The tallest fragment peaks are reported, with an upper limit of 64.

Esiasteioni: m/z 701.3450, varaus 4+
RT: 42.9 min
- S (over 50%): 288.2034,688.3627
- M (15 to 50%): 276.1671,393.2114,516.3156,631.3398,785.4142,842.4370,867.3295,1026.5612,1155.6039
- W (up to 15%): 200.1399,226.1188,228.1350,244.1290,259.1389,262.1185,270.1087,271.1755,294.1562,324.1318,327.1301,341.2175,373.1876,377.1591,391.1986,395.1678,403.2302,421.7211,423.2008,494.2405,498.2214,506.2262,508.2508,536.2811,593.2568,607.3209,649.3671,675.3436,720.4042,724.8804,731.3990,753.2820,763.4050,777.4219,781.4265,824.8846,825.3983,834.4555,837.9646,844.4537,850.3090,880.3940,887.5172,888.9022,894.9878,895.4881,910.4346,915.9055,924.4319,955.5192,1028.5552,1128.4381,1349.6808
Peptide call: DKFDSC[Carbamidomethyl]NFNLIVH[Carbamidomethyl]EAIGPGDLDLR, 0.90
Chemical formula: C122H188N34O40S
Monoisotopic mass: 2801.3443 Da
Explained intensity: 87%
Cleavages seen: 21 of 23
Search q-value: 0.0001
Order taken from the database: D1-K2, L23-R24
Identified fragments: y2 288.2034, y3 403.2302, y4 516.3156, y5 631.3398, y6 688.3627, y7 785.4142, y7++ 393.2114, y8 842.4370, y8++ 421.7211, y9 955.5192, y10 1026.5612, y11 1155.6039, y12 1349.6808, y12++ 675.3436, y13++ 724.8804, y14++ 781.4265, y15++ 837.9646, y16++ 894.9878, b2 244.1290, b3 391.1986, b4 506.2262, b5 593.2568, b6 753.2820, b7 867.3295, b9 1128.4381, b14++ 888.9022, b15++ 924.4319, y2-NH3 271.1755, y8-NH3 825.3983, b2-H2O 226.1188, b3-H2O 373.1876, b7-NH3 850.3090, b14-NH3++ 880.3940, b15-NH3++ 915.9055, internal-NL-CO 200.1399, internal-NL 228.1350, internal-NF 262.1185, internal-PGD 270.1087, internal-VH[Carbamidomethyl] 294.1562, internal-H[Carbamidomethyl]E 324.1318, internal-GPGD 327.1301, internal-NLI 341.2175, internal-H[Carbamidomethyl]EA-H2O 377.1591, internal-H[Carbamidomethyl]EA 395.1678, internal-VH[Carbamidomethyl]E 423.2008, internal-PGDLD 498.2214, internal-H[Carbamidomethyl]EAI 508.2508, internal-IVH[Carbamidomethyl]E 536.2811, y16++ isotope 895.4881

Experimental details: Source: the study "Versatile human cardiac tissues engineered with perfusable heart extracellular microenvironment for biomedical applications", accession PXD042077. Sample source (organism): Sus scrofa domesticus. Proteolysis was carried out with trypsin. Peptides were fragmented with HCD and the spectra were recorded on Q Exactive HF.